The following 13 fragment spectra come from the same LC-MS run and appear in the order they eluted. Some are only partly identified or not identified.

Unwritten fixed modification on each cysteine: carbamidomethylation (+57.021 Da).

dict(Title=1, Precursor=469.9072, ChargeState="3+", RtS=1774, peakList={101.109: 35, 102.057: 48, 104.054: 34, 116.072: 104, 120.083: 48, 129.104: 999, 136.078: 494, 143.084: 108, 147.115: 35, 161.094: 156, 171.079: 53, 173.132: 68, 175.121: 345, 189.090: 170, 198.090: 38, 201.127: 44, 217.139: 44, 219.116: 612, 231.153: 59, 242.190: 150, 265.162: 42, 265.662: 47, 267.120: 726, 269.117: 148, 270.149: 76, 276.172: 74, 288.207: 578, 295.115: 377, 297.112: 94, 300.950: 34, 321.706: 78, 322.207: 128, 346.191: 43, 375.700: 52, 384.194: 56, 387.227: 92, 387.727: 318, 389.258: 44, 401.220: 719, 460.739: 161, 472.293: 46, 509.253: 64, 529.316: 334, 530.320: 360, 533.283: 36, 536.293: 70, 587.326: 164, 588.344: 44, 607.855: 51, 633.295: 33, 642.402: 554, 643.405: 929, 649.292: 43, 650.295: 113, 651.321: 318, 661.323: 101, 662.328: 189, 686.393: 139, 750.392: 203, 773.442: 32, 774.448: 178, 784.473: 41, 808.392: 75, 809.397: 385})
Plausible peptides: none found

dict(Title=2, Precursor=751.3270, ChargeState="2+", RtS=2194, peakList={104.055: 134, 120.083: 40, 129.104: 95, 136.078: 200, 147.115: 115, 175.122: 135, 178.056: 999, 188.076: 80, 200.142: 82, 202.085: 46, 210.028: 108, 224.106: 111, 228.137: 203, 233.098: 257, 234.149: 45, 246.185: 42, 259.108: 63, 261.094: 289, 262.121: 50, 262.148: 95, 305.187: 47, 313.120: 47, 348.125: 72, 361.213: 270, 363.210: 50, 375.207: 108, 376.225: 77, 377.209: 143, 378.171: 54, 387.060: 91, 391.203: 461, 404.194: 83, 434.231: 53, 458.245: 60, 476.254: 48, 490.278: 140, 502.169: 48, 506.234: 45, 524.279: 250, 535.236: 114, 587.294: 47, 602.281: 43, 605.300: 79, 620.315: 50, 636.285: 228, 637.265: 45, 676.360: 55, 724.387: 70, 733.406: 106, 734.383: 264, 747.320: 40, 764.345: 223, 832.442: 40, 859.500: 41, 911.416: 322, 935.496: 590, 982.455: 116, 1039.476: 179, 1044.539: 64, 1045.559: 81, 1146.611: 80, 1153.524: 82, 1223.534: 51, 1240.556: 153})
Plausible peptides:
1) MESNGAFQTMNDR isolated at M+1 (secure)
Mods: none
Chemical formula: C59H93N19O23S2
Share of listed intensity explained: 31%
Protein: DUF3284 domain-containing protein (RAK27_08280, A0AAW9JQB2)
Location: 100-112
Peak annotations: 175.122 [y1]; 404.194 [y3]; 535.236 [y4]; 636.285 [y5]; 764.345 [y6]; 911.416 [y7]; 982.455 [y8]; 1039.476 [y9]; 1153.524 [y10]; 1240.556 [y11]; 261.094 [b2]; 348.125 [b3]; 747.320 [y6-NH3]; 1223.534 [y11-NH3]; 502.169 [b5-NH3]; 233.098 [a2]; 259.108 [int SNG]; 104.055 [M immonium]; 120.083 [F immonium]

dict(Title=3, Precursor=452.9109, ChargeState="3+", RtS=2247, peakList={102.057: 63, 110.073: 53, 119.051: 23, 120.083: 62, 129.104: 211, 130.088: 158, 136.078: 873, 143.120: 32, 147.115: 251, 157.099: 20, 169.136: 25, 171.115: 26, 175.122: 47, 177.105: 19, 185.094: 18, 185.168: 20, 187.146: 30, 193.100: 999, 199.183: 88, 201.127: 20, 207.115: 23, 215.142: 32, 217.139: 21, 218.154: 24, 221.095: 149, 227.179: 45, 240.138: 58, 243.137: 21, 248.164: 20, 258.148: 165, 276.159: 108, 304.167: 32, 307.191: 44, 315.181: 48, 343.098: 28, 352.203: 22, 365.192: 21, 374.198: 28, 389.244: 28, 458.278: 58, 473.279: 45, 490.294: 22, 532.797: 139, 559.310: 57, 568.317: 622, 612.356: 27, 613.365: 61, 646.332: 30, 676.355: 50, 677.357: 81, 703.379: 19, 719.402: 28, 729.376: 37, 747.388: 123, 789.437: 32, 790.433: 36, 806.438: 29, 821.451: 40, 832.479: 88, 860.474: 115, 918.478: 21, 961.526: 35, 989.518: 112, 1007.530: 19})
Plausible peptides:
1) GYASRPSFTIEK isolated at M+1 (secure)
Mods: none
Chemical formula: C61H94N16O19
Share of listed intensity explained: 70%
Protein: Methionine gamma-lyase family protein (RAK27_06220, A0AAW9K4E8)
Location: 176-187
Peak annotations: 147.115 [y1]; 276.159 [y2]; 389.244 [y3]; 490.294 [y4]; 821.451 [y7]; 532.797 [y9++]; 568.317 [y10++]; 221.095 [b2]; 129.104 [y1-H2O]; 130.088 [y1-NH3]; 258.148 [y2-H2O]; 559.310 [y10-H2O++]; 193.100 [a2]; 157.099 [int PS-CO]; 185.094 [int PS]; 187.146 [int TI-CO]; 215.142 [int TI]; 243.137 [int IE]; 315.181 [int ASR]; 102.057 [E immonium]; 120.083 [F immonium]; 136.078 [Y immonium]

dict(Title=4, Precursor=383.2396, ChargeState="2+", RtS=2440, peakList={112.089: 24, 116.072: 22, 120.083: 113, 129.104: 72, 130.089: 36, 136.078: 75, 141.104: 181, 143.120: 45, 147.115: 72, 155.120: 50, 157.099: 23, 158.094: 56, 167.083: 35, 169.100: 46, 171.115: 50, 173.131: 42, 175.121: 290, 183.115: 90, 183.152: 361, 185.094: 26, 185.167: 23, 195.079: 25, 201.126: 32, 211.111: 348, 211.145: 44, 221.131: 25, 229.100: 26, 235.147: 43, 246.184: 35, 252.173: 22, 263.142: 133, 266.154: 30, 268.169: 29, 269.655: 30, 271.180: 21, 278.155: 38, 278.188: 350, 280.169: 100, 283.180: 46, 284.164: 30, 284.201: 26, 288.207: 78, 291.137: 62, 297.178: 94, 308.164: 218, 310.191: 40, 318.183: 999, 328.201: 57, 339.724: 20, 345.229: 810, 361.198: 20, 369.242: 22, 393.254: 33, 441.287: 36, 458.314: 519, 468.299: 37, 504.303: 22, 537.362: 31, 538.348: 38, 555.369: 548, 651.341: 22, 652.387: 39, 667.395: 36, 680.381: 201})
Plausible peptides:
1) IN[Ammonia-loss]PIGLR (favoured)
Peak annotations: 175.121 [y1]; 288.207 [y2]; 345.229 [y3]; 458.314 [y4]; 555.369 [y5]; 278.188 [y5++]; 652.387 [y6]; 211.111 [b2]; 308.164 [b3]; 158.094 [y1-NH3]; 271.180 [y2-NH3]; 328.201 [y3-NH3]; 441.287 [y4-NH3]; 318.183 [y6-NH3++]; 291.137 [b3-NH3]; 183.115 [a2]; 280.169 [a3]; 143.120 [int IG-CO]; 167.083 [int N[Ammonia-loss]P-CO]; 171.115 [int IG]; 195.079 [int N[Ammonia-loss]P]; 268.169 [int PIG]; 284.201 [int IGL]; 112.089 [R-NH3 immonium]

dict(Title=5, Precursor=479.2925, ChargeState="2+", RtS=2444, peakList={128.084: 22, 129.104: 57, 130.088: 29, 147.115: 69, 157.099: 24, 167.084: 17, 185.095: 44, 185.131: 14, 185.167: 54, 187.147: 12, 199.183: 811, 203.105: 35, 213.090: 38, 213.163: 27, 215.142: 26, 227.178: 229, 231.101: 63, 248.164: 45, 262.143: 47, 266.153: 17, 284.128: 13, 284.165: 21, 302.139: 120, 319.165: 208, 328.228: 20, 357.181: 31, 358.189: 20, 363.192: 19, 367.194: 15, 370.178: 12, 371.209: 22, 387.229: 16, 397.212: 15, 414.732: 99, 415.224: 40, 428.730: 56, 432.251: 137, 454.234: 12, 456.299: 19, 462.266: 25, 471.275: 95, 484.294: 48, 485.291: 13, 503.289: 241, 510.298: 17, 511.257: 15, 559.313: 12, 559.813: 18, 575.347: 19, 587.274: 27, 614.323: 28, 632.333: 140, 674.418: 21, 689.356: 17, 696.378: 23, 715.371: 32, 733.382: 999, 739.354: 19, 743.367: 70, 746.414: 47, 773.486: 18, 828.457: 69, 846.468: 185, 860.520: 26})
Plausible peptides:
1) PSVVLVDTK (probable)
Mods: none
Chemical formula: C43H76N10O14
Share of listed intensity explained: 9%
Protein: Glycerol dehydrogenase (RAK27_13715, A0AAW9K559)
Location: 145-153
Cleavage: one end was not made by the enzyme
Peak annotations: 147.115 [y1]; 248.164 [y2]; 363.192 [y3]; 462.266 [y4]; 575.347 [y5]; 674.418 [y6]; 773.486 [y7]; 860.520 [y8]; 185.095 [b2]; 284.165 [b3]; 129.104 [y1-H2O]; 130.088 [y1-NH3]; 167.084 [b2-H2O]; 266.153 [b3-H2O]; 157.099 [a2]

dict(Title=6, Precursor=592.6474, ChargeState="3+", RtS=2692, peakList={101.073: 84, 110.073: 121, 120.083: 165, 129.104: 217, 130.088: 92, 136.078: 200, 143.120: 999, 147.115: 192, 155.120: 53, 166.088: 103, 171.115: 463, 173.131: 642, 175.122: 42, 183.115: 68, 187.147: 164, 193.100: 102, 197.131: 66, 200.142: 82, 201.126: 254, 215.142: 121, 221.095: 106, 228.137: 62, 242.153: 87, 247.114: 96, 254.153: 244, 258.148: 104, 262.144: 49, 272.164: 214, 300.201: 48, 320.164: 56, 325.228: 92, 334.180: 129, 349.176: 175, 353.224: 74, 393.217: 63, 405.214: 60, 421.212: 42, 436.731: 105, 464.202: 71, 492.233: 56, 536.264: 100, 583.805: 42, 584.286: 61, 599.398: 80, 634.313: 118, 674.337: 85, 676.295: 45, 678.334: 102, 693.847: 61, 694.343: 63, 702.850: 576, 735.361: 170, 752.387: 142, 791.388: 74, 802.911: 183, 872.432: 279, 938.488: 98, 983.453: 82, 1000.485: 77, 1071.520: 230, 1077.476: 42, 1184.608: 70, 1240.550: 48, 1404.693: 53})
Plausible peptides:
1) AVTVGYLAQHTGLDSDK isolated at M+1 (secure)
Mods: none
Chemical formula: C77H123N21O27
Share of listed intensity explained: 76%
Protein: ABC-F family ATP-binding cassette domain-containing protein (RAK27_09130, A0AAW9JU80)
Location: 65-81
Peak annotations: 147.115 [y1]; 262.144 [y2]; 349.176 [y3]; 464.202 [y4]; 634.313 [y6]; 735.361 [y7]; 1000.485 [y9]; 1071.520 [y10]; 536.264 [y10++]; 1184.608 [y11]; 674.337 [y12++]; 1404.693 [y13]; 702.850 [y13++]; 752.387 [y14++]; 802.911 [y15++]; 171.115 [b2]; 272.164 [b3]; 129.104 [y1-H2O]; 130.088 [y1-NH3]; 166.088 [y3-H2O++]; 983.453 [y9-NH3]; 492.233 [y9-NH3++]; 583.805 [y11-H2O++]; 693.847 [y13-H2O++]; 694.343 [y13-NH3++]; 254.153 [b3-H2O]; 353.224 [b4-H2O]; 143.120 [a2]; 173.131 [int VT-CO]; 183.115 [int VT-H2O]; 193.100 [int GY-CO]; 201.126 [int VT]; 221.095 [int GY]; 258.148 [int TVG]; 320.164 [int VGY]; 334.180 [int GYL]; 421.212 [int TVGY]; 101.073 [Q immonium]; 110.073 [H immonium]; 136.078 [Y immonium]

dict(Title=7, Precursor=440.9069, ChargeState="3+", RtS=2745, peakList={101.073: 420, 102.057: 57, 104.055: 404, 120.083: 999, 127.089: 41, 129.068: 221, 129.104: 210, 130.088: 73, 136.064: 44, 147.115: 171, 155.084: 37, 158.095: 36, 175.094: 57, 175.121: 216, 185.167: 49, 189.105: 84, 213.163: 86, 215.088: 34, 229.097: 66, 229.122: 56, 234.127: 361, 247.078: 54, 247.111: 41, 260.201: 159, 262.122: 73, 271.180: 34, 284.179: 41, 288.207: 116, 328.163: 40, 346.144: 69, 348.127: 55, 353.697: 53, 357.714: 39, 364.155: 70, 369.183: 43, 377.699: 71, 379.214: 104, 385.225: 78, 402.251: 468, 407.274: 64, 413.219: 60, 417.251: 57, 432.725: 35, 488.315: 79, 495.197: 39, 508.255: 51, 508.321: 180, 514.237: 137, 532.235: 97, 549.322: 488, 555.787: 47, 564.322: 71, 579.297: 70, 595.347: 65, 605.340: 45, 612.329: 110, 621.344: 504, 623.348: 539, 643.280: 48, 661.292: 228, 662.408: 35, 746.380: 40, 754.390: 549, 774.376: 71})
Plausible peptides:
1) PIRPMFAEGFR (probable)
Mods: none
Chemical formula: C61H93N17O14S
Share of listed intensity explained: 24%
Peak annotations: 175.121 [y1]; 379.214 [y3]; 508.255 [y4]; 579.297 [y5]; 555.787 [y9++]; 612.329 [y10++]; 595.347 [b5]; 158.095 [y1-NH3]; 102.057 [E immonium]; 104.055 [M immonium]; 120.083 [F immonium]

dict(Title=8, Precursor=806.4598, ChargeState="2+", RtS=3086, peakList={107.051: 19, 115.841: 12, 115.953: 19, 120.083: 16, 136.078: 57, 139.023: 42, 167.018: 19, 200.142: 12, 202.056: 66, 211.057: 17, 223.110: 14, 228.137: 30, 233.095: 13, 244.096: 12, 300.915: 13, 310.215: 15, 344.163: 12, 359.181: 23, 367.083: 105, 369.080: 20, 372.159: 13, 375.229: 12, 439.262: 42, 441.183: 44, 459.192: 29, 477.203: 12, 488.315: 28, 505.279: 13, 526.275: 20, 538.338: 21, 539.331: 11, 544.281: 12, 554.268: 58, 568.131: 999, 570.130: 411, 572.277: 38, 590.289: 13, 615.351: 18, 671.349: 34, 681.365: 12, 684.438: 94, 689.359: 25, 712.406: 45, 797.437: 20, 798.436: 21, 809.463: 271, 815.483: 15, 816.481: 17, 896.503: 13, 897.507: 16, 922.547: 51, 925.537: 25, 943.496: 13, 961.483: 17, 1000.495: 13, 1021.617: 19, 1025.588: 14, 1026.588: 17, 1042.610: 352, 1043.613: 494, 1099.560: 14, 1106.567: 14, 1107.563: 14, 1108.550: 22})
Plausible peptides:
1) EPYSIVIPPPNVTGK isolated at M+1 (probable)
Mods: none
Chemical formula: C75H119N17O22
Share of listed intensity explained: 16%
Protein: Valine--tRNA ligase (valS, A0AAW9KDL0)
Location: 39-53
Peak annotations: 615.351 [y6]; 712.406 [y7]; 809.463 [y8]; 922.547 [y9]; 1021.617 [y10]; 477.203 [b4]; 590.289 [b5]; 689.359 [b6]; 372.159 [b3-H2O]; 459.192 [b4-H2O]; 572.277 [b5-H2O]; 671.349 [b6-H2O]; 797.437 [precursor-NH3++]; 136.078 [Y immonium]

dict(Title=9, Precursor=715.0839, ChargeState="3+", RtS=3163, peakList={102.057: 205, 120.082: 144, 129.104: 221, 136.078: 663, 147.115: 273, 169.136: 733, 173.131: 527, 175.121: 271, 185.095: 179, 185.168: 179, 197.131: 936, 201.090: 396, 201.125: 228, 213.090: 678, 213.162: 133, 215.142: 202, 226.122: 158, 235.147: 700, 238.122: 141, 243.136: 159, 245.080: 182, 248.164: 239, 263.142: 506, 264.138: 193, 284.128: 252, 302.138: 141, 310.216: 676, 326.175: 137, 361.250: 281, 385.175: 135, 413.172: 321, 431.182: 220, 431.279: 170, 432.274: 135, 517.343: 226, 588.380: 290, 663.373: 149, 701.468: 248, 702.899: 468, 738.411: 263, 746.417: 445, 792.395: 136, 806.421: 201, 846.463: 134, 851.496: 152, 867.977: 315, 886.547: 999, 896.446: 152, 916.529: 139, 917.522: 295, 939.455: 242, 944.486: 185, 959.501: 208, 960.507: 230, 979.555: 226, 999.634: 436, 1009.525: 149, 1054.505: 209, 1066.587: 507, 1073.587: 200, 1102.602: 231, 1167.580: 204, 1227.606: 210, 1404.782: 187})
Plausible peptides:
1) PVLVGSVSPAGISGALANHQIR (probable)
Mods: none
Chemical formula: C94H159N29O28
Share of listed intensity explained: 28%
Protein: NAD(P)H-dependent oxidoreductase (RAK27_02740, A0AAW9JMD9)
Location: 106-127
Peak annotations: 175.121 [y1]; 738.411 [y6]; 851.496 [y7]; 979.555 [y9]; 1066.587 [y10]; 1404.782 [y14]; 702.899 [y14++]; 746.417 [y15++]; 867.977 [y18++]; 197.131 [b2]; 310.216 [b3]; 169.136 [a2]; 226.122 [int PAG]

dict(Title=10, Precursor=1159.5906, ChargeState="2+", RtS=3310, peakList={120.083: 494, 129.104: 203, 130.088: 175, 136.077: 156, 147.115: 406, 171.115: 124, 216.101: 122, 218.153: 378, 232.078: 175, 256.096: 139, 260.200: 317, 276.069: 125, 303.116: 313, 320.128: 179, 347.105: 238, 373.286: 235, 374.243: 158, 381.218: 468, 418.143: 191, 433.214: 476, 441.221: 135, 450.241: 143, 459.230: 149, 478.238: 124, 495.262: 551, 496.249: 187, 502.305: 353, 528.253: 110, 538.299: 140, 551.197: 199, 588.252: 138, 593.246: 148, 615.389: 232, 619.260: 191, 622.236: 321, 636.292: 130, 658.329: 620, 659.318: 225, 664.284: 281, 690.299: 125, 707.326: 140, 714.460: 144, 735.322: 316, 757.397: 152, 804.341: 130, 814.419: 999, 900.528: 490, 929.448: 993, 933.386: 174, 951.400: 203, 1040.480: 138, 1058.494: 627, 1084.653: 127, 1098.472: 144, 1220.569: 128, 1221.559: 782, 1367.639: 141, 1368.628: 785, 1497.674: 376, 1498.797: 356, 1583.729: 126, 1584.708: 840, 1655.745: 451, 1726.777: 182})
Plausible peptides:
1) SQGSVCSIGNNEAIGEVLGANLK isolated at M+1 (secure)
Mods: only the fixed ones
Chemical formula: C95H161N29O36S
Share of listed intensity explained: 19%
Protein: NAD(P)/FAD-dependent oxidoreductase (RAK27_00695, A0AAW9K4A7)
Location: 344-366
Peak annotations: 147.115 [y1]; 260.200 [y2]; 374.243 [y3]; 502.305 [y5]; 615.389 [y6]; 714.460 [y7]; 900.528 [y9]; 1084.653 [y11]; 1498.797 [y15]; 216.101 [b2]; 459.230 [b5]; 619.260 [b6]; 129.104 [y1-H2O]; 130.088 [y1-NH3]; 256.096 [b3-NH3]

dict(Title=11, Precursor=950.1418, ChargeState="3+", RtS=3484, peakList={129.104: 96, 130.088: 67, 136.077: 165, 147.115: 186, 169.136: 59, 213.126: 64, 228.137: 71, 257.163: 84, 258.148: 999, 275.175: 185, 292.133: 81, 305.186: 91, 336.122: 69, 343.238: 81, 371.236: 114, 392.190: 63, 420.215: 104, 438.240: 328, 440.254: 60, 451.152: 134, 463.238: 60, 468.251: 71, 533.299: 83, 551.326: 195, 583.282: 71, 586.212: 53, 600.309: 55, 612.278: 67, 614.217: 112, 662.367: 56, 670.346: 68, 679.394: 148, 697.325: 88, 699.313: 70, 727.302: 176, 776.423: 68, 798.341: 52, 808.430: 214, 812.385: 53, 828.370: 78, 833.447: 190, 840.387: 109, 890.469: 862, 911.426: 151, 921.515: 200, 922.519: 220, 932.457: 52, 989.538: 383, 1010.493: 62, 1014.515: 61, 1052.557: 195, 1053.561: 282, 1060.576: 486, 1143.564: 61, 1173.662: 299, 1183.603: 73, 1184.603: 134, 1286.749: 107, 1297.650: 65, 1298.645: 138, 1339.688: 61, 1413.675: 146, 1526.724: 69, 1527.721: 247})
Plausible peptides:
1) LNKTETMNYQLGDPVEGFAYIAMNK isolated at M+1 (probable)
Mods: none
Chemical formula: C126H195N31O40S2
Share of listed intensity explained: 11%
Protein: S1-like domain-containing RNA-binding protein (RAK27_17415, A0AAW9K9F3)
Location: 32-56
Peak annotations: 147.115 [y1]; 463.238 [y4]; 1014.515 [y9]; 1143.564 [y10]; 1339.688 [y12]; 670.346 [y12++]; 228.137 [b2]; 932.457 [b8]; 129.104 [y1-H2O]; 130.088 [y1-NH3]; 440.254 [b4-NH3]; 1010.493 [b18-H2O++]; 136.077 [Y immonium]

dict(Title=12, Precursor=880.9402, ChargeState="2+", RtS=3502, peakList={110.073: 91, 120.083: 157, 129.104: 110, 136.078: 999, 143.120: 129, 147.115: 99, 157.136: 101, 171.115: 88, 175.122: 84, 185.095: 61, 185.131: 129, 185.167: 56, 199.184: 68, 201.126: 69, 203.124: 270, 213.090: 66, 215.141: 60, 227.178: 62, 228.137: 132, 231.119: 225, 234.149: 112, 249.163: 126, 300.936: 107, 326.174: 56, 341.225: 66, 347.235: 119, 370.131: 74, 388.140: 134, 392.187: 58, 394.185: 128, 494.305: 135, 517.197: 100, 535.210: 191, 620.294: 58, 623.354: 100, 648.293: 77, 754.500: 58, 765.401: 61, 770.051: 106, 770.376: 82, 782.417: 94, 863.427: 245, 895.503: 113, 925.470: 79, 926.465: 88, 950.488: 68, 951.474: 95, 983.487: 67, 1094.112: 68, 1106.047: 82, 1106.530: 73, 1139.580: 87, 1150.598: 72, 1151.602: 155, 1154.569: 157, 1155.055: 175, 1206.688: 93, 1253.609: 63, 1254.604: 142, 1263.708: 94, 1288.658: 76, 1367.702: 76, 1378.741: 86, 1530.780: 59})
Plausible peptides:
1) MVYLDSDAELEAYLK isolated at M+1 (favoured)
Peak annotations: 147.115 [y1]; 494.305 [y4]; 623.354 [y5]; 1253.609 [y11]; 231.119 [b2]; 394.185 [b3]; 129.104 [y1-H2O]; 203.124 [a2]; 392.187 [int YLD]; 136.078 [Y immonium]; 1254.604 [y11 iso1]

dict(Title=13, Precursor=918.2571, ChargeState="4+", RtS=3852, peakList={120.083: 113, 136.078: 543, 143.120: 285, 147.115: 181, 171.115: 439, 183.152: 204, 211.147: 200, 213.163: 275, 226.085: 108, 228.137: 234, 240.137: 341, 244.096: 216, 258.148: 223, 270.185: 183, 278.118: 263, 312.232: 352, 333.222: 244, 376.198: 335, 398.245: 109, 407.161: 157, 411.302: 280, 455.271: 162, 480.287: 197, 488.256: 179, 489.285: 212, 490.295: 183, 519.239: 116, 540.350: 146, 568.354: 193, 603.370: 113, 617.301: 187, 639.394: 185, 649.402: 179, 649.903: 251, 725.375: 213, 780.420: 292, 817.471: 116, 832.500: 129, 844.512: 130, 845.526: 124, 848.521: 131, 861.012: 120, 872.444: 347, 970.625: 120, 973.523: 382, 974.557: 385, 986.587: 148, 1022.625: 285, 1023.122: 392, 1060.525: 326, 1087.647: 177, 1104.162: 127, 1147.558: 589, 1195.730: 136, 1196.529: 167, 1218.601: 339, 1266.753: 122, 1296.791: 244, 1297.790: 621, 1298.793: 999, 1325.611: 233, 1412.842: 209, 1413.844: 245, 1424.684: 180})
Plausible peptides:
1) AVVQGIAPHIPKPAPMLLPIYNEASSTFNMFSVK isolated at M+2 (probable)
Mods: none
Chemical formula: C170H267N41O45S2
Share of listed intensity explained: 39%
Protein: Alpha-glycerophosphate oxidase (glpO, A0AAW9K5G9)
Location: 88-121
Peak annotations: 147.115 [y1]; 480.287 [y4]; 725.375 [y6]; 872.444 [y7]; 1060.525 [y9]; 1147.558 [y10]; 1218.601 [y11]; 171.115 [b2]; 270.185 [b3]; 398.245 [b4]; 455.271 [b5]; 568.354 [b6]; 639.394 [b7]; 986.587 [b10]; 861.012 [b17++]; 1022.625 [b20++]; 1104.162 [b21++]; 817.471 [b23+++]; 143.120 [a2]; 407.161 [int YNE]; 488.256 [int PIYN]; 617.301 [int PIYNE]; 120.083 [F immonium]; 136.078 [Y immonium]; 1023.122 [b20++ iso1]

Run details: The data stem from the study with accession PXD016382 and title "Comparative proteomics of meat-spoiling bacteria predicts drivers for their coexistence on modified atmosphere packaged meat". Conditions of this sample: material: bacterial cells; medium: meat simulation medium; time: exponential growth phase. Protease for the digest: trypsin. Run on Q Exactive HF-X, fragmented with HCD.